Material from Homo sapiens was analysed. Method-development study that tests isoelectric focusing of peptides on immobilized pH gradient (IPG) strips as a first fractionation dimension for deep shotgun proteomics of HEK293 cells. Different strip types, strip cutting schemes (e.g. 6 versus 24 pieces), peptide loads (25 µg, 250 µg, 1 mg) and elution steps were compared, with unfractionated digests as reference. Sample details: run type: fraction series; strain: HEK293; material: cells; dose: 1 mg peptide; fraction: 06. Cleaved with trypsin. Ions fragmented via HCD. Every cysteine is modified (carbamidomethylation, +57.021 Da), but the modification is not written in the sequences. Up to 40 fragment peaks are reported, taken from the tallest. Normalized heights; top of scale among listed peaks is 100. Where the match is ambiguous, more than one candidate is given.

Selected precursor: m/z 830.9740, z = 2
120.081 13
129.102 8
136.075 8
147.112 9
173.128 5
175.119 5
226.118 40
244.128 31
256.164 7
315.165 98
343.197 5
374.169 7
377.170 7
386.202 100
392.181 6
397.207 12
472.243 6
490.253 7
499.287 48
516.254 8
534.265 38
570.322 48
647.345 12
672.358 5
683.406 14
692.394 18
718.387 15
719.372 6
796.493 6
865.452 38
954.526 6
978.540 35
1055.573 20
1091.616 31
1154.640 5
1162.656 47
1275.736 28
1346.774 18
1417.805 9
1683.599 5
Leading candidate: [Carbamyl]-TVAALALLFAIHSYK
Est. probability: 0.99
Cleavages seen: 12 of 14; Protein: Structural maintenance of chromosomes protein 1A (SMC1A, Q14683); Taxon: Homo sapiens; Measured neutral mass: 1659.933 Da
Peak identities: 147.112 = y_1; 397.207 = y_3; 534.265 = y_4; 647.345 = y_5; 718.387 = y_6; 865.452 = y_7; 978.540 = y_8; 1091.616 = y_9; 1162.656 = y_10; 1275.736 = y_11; 1346.774 = y_12; 1417.805 = y_13; 244.128 = b_2; 315.165 = b_3; 386.202 = b_4; 499.287 = b_5; 570.322 = b_6; 683.406 = b_7; 796.493 = b_8; 129.102 = y_1-H2O; 516.254 = y_4-H2O; 226.118 = b_2-H2O; 256.164 = int. AAL; 120.081 = imm F; 136.075 = imm Y